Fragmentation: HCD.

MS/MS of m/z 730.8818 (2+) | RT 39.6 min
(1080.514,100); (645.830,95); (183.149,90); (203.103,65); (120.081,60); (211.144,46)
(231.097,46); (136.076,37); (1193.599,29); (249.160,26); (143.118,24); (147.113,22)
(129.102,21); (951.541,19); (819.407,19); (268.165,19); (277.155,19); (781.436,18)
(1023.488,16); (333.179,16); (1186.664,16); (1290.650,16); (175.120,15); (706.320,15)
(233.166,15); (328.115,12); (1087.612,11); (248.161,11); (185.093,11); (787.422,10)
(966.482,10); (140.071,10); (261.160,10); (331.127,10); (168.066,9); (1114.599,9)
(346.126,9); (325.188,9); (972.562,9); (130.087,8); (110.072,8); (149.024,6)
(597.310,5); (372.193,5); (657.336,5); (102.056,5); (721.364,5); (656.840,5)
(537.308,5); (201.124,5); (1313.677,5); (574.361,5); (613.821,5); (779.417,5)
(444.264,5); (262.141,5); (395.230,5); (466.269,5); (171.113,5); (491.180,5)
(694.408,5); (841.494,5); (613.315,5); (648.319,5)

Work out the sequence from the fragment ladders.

Neutral precursor mass: 1459.749 Da, from m/z 730.8818 at charge 2+.

y-ion ladder, read starting at the C-terminus, from H2O plus a proton (19.018):
y1 147.113: +128.095 = K
y2 262.141: +115.028 = D
y3 333.179: +71.038 = A
y? 706.320: +373.141 = a stretch of undetermined residues
y? 819.407: +113.087 = L/I
y? 966.482: +147.075 = F
y? 1023.488: +57.006 = G
y? 1080.514: +57.026 = G
y? 1193.599: +113.085 = L/I
y? 1290.650: +97.051 = P
Taking the last y ion from MH+ leaves 170.11 = perhaps A + V, or G + L/I (order unknown)

From the N-terminus, the b series, with one proton (1.007) as its origin:
b2 171.113: +170.106 = perhaps A + V, or G + L/I (order unknown)
b3 268.165: +97.052 = P

Partial sequence: [170.106 Da]PLGGFL[373.141 Da]ADK. I and L are not distinguished.

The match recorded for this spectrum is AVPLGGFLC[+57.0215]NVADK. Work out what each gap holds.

170.106 = AV (calculated 170.106)
373.141 = C[+57.0215]NV (calculated 373.142)
The peptide's calculated mass is 1459.749 Da.

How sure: 0.99
Identified fragments:
ion	m/z
imm F	120.081
y1-H2O	129.102
y1-NH3	130.087
a2	143.118
y1	147.113
b2	171.113
int(PL-CO)	183.149
int(PL)	211.144
int(FL-CO)	233.166
int(FL)	261.160
y2	262.141
b3	268.165
int(PLGG)	325.188
y3	333.179
y11++	597.310
y12++	645.830
y6	706.320
y7	819.407
y8	966.482
y9	1023.488
y10	1080.514
y11	1193.599
y12	1290.650